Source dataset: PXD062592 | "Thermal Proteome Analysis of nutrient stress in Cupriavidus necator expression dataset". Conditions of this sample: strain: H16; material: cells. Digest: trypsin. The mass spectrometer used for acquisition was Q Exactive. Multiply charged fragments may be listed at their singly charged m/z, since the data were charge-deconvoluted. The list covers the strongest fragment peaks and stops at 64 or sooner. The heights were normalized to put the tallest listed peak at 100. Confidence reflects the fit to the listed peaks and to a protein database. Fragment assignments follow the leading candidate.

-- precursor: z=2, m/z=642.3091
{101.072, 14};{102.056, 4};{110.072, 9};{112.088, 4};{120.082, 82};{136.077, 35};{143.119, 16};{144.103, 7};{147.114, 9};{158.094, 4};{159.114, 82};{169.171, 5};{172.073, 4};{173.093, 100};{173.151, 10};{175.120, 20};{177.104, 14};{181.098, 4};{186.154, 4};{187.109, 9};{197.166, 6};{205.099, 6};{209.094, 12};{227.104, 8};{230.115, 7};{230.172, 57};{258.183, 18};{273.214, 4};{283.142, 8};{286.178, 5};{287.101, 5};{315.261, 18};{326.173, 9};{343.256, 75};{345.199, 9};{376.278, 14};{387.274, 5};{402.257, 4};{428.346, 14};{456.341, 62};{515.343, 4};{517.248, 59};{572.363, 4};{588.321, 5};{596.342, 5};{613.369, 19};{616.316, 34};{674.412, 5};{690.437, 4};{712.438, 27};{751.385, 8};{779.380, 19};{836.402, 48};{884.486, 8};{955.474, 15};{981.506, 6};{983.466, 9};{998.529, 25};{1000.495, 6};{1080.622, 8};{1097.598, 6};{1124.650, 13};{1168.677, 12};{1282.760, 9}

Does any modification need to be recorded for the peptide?
Yes, it carries a TMT 6/10/11-plex tag on the N-terminus.

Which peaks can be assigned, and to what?
101.07,Q immonium
120.08,F immonium
136.08,Y immonium
173.09,y2
230.17,intact tag
283.14,y3-H2O
345.20,b1
517.25,b3
588.32,a4
616.32,b4
751.39,a5
779.38,b5
836.40,b6
955.47,a7
983.47,b7

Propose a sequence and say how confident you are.
(tmt)-DGDVYGFQPG (99%)

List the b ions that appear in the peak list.
b1, b3, b4, b5, b6 and b7.

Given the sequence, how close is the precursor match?
The calculated value is m/z 642.3089, and the resulting error is +0.3 ppm.